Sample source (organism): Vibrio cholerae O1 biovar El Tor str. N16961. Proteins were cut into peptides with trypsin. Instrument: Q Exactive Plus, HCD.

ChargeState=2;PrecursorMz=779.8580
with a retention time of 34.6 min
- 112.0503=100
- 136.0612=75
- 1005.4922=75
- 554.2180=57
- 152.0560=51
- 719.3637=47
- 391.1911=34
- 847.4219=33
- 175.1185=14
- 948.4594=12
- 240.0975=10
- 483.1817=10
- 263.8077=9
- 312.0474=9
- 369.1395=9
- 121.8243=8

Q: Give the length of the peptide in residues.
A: It has 14 residues.

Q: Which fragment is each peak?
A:
175.1185 → y1
391.1911 → y3
719.3637 → y6
847.4219 → y7
948.4594 → y8
1005.4922 → y9
240.0975 → b2
369.1395 → b3
483.1817 → b4
554.2180 → b5

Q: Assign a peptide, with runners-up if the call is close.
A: [Gln->pyro-Glu]-QQENAGTQSQLSER (confidence 0.99)

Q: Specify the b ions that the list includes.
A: b2, b3, b4 and b5.

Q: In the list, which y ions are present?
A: y1, y3, y6, y7, y8 and y9.

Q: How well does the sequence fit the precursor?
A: The calculated m/z comes out at 779.8582, for an error of -0.3 ppm.

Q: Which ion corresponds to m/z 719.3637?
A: The m/z 719.3637 peak is y6, meaning the last 6 residues (SQLSER), charge 1+.